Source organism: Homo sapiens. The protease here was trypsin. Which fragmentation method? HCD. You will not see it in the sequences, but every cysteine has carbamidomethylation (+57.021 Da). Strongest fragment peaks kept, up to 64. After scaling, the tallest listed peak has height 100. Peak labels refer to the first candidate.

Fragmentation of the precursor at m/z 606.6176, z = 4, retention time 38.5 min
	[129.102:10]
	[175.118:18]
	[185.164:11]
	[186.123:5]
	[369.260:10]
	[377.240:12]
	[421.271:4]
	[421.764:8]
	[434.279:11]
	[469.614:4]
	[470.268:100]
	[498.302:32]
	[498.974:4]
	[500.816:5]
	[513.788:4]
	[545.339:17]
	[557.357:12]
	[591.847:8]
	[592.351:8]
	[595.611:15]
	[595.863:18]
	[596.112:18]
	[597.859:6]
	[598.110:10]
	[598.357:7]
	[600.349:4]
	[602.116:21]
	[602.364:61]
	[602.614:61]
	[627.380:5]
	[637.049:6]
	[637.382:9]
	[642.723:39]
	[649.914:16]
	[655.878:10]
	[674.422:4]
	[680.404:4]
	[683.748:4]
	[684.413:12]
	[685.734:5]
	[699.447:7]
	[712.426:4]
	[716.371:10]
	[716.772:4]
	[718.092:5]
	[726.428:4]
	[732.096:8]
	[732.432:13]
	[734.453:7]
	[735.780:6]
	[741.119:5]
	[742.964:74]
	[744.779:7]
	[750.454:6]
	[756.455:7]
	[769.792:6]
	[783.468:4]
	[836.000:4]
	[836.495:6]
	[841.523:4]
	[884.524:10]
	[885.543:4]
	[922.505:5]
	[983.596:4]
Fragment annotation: y1 +R 175.12; y5 545.34; y9++ 500.82; y10++ +L 557.36; y12++ +GK 649.91; y13++ +V 699.45; y14++ +S 742.96; y16++ +AD 836.00; y18+++ +VR 642.72; y19+++ +E 685.73; b3 +VIR 369.26; b4 +E 498.30; b6++ +VR 377.24; b8++ +AD 470.27; b9++ +S 513.79; b12++ +VGK 655.88; b13++ +L 712.43; b19+++ 683.75; b20+++ +V 716.77; b21+++ +T 750.45; y6-NH3 684.41; y8-NH3 884.52; y9-NH3 983.60; y14-NH3++ 734.45; b8-NH3 922.51; a2 185.16; precursor-H2O++++ 602.12; precursor-NH3++++ 602.36; GK internal 186.12; precursor-NH3++++ iso1 602.61; y16++ iso1 836.50
Assignment: VIREVRADSVGKLVTVRGIVTR
Match confidence: secure, 99%
Other possibilities: none
Chemical formula: C105H191N35O30
Intensity explained: 71%
Bonds covered: 12 of 21
Source protein: DNA replication licensing factor MCM7 (MCM7, P33993)
Residues: 148-169
Stretches of unproven order: V1-R3, V5-R6, A7-D8, G11-K12, V14-R17, G18-I19